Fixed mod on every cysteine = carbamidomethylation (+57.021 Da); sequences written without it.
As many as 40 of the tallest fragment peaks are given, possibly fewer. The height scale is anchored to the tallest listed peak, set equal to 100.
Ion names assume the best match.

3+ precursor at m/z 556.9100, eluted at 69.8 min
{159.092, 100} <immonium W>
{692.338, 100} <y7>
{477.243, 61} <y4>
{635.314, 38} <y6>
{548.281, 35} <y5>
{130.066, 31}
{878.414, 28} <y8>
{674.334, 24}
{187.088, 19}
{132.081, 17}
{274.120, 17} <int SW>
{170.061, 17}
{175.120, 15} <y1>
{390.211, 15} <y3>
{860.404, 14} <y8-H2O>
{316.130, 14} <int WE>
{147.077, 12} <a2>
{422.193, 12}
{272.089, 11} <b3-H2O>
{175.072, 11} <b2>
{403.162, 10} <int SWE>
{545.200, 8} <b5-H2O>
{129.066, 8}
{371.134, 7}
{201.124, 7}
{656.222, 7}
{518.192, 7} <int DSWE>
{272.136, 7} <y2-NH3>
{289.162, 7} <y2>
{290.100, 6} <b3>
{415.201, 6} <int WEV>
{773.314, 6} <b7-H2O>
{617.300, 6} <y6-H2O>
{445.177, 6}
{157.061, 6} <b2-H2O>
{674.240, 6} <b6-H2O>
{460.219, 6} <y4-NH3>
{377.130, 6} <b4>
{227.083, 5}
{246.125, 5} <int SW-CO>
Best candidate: SSDSWEVWGSASTNR - very likely
Modifications: none
Formula: C70H101N21O27
Calculated mass: 1667.7176 Da
Mass error: -5.6 ppm
Share of listed intensity explained: 78%
Bonds covered: 11 of 14
Protein match: ADP-ribosylation factor GTPase-activating protein 1 (ARFGAP1, Q8N6T3)
Protein's organism: Homo sapiens
Neutral mass: 1667.708 Da
Stretches of unproven order: W5-V7

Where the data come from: Source organism: Homo sapiens. Protein cleavage by trypsin. Fragmentation = HCD.